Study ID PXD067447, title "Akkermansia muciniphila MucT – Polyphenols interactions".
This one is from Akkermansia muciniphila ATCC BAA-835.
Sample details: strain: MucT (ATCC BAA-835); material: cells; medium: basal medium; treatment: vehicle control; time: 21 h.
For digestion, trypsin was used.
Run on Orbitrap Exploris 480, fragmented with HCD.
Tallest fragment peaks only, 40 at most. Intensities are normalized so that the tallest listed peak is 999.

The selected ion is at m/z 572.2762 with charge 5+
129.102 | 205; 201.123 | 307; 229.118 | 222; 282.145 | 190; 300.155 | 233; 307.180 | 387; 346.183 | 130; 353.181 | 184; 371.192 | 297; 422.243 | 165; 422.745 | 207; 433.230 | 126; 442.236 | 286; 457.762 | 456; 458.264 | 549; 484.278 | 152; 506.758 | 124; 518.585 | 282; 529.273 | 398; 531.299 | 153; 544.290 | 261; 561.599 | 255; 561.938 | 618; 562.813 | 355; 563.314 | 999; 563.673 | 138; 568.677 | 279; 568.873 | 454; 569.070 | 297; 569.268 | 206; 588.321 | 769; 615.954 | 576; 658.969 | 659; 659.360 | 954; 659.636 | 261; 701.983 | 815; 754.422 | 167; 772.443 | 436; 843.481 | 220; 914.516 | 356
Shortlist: {"TSRPSPKEEYEGNPEREEENRPAR": "highly likely"}
Mods: none | Elemental formula: C117H185N39O45 | Calculated monoisotopic mass: 2856.3387 Da | Backbone bonds with an ion: 7 of 23 | From protein: peptidoglycan glycosyltransferase (Amuc_0177, B2ULX7) | Residues: 80-103 | Organism: Akkermansia muciniphila | Precursor neutral mass: 2856.345 Da | Order taken from the database: T1-S5, P6-K7, G12-E19, N20-R24
Peaks accounted for: 307.18 is y5(2+), 518.59 is y13(3+), 561.60 is y14(3+), 615.95 is y15(3+), 658.97 is y16(3+), 701.98 is y17(3+), 529.27 is b5, 754.42 is b7, 506.76 is b9(2+), 433.23 is b8-18(2+), 568.68 is prec-18(5+), 568.87 is prec-17(5+), 282.15 is internal PSP, 569.07 is prec-17(5+) iso1, 569.27 is prec-17(5+) iso2
Probable second peptide in the scan: EVAALAGGKGGGR [z=2] - 229.12 is b2, 300.16 is b3, 346.18 is y4, 371.19 is b4, 484.28 is b5, 531.30 is y6, 588.32 is y7, 659.36 is y8, 772.44 is y9, 843.48 is y10, 914.52 is y11